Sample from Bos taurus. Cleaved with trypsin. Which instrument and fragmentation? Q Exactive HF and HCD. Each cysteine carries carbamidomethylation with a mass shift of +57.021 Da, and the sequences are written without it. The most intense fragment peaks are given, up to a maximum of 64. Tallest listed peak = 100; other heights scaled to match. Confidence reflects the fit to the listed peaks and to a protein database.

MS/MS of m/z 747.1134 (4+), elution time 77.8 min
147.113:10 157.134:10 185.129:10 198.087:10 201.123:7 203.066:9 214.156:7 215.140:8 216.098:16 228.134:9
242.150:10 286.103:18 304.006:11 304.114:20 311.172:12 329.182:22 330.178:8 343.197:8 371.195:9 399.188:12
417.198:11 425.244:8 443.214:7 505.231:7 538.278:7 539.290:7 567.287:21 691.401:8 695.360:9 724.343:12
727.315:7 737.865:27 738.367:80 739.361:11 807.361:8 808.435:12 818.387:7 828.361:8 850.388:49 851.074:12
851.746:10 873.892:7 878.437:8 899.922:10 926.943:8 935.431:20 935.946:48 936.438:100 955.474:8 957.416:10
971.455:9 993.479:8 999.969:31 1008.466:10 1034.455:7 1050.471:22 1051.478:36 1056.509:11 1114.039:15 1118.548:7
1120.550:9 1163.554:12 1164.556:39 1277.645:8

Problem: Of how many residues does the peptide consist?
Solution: A total of 27 residues.

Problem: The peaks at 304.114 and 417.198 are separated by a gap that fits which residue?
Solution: gap=113.084; residue=leucine or isoleucine (L/I); residue mass=113.084

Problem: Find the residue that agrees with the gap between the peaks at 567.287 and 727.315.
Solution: Here the gap is 160.028, a match for cysteine (C) with carbamidomethylation with its residue mass of 160.031.

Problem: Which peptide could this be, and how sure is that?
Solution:
1. SDTLQITDLGAPGVREEFVETCPGEHK, confident

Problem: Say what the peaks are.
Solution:
147.113 → y1
567.287 → y5
727.315 → y6
828.361 → y7
957.416 → y8
935.946 → y16^2
971.455 → y17^2
999.969 → y18^2
1056.509 → y19^2
1114.039 → y20^2
1164.556 → y21^2
203.066 → b2
304.114 → b3
417.198 → b4
850.388 → y14-NH3^2
926.943 → y16-H2O^2
286.103 → b3-H2O
399.188 → b4-H2O
242.150 → internal LGA
343.197 → internal TLQ
505.231 → internal EEFV
539.290 → internal PGVRE

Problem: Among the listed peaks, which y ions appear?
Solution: y1, y5, y6, y7, y8, y16, y17, y18, y19, y20 and y21.

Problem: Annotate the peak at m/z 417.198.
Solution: Identity of m/z 417.198: b4 - the first 4 residues (SDTL), charge 1+.

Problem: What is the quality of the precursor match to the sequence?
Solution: The m/z calculates to 747.1119, so the error is +2.0 ppm.

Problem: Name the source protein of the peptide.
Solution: Microtubule-associated protein (MAP2, F1MEW3), residues 1427 to 1453.